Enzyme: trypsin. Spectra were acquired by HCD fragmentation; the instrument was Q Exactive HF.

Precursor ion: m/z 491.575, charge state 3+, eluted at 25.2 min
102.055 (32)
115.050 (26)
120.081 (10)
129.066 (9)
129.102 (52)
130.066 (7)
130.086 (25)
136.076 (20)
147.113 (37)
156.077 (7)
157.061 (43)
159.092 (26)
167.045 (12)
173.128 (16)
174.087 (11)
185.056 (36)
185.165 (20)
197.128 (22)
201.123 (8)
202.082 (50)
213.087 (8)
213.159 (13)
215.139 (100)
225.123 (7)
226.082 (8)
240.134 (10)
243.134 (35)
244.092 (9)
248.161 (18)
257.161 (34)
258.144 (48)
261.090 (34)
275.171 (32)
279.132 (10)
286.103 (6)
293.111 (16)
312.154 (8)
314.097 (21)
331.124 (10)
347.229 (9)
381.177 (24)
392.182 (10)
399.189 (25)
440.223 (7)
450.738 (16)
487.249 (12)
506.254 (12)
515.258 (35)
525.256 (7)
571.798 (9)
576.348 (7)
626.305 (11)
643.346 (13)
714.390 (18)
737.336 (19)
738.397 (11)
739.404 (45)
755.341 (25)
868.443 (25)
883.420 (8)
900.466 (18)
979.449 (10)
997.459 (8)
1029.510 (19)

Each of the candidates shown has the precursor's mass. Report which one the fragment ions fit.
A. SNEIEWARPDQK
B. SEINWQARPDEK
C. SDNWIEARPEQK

Final answer: A, SNEIEWARPDQK. Compare the matched b and y ions: 12 for A, 3 for B and 2 for C.

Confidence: 99%
Annotation:
m/z 147.113: y1
m/z 275.171: y2
m/z 487.249: y4
m/z 643.346: y5
m/z 714.390: y6
m/z 900.466: y7
m/z 450.738: y7++
m/z 1029.510: y8
m/z 515.258: y8++
m/z 571.798: y9++
m/z 202.082: b2
m/z 331.124: b3
m/z 129.102: y1-H2O
m/z 130.086: y1-NH3
m/z 257.161: y2-H2O
m/z 258.144: y2-NH3
m/z 506.254: y8-H2O++
m/z 185.056: b2-NH3
m/z 314.097: b3-NH3
m/z 174.087: a2
m/z 440.223: int. ARPD
m/z 102.055: immonium E
m/z 159.092: immonium W